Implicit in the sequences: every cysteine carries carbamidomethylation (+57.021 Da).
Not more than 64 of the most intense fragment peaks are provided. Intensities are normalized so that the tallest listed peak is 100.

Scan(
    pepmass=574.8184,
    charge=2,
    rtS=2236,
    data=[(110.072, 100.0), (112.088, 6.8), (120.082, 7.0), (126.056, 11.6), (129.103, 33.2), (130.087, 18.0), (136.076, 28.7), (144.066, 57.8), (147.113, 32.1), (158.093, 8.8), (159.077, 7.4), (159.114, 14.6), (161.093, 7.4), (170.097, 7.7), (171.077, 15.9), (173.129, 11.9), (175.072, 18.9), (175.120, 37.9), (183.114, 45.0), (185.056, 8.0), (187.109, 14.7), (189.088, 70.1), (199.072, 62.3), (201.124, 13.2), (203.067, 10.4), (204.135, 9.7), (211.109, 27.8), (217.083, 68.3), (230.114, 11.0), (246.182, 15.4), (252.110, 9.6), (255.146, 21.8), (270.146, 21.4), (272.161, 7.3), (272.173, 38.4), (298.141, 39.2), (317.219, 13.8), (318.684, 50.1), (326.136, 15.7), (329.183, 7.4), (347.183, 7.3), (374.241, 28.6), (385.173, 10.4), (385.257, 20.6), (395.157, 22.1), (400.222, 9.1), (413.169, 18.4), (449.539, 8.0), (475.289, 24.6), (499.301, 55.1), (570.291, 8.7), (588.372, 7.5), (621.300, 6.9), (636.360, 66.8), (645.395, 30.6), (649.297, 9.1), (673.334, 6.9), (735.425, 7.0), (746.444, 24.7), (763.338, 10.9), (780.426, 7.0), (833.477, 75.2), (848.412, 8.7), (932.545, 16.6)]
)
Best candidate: DTVSTGLTGAVK, probability 0.90
Bonds covered: 10 of 11; From protein: Perilipin-4 (PLIN4, A0A3Q2LFC7); Position in protein: 796-807; Neutral mass: 1147.622 Da
What each peak is: 147.113 = y1; 246.182 = y2; 317.219 = y3; 374.241 = y4; 475.289 = y5; 588.372 = y6; 645.395 = y7; 746.444 = y8; 833.477 = y9; 932.545 = y10; 217.083 = b2; 129.103 = y1-H2O; 130.087 = y1-NH3; 199.072 = b2-H2O; 298.141 = b3-H2O; 385.173 = b4-H2O; 189.088 = a2; 230.114 = int TGA; 272.161 = int TGL; 329.183 = int GLTG

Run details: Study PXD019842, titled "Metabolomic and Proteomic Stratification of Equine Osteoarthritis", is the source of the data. Organism of origin: Equus caballus. Experimental condition: material: synovial fluid; extract: ProteoMiner depleted. Digest: trypsin. Instrument used: Q Exactive.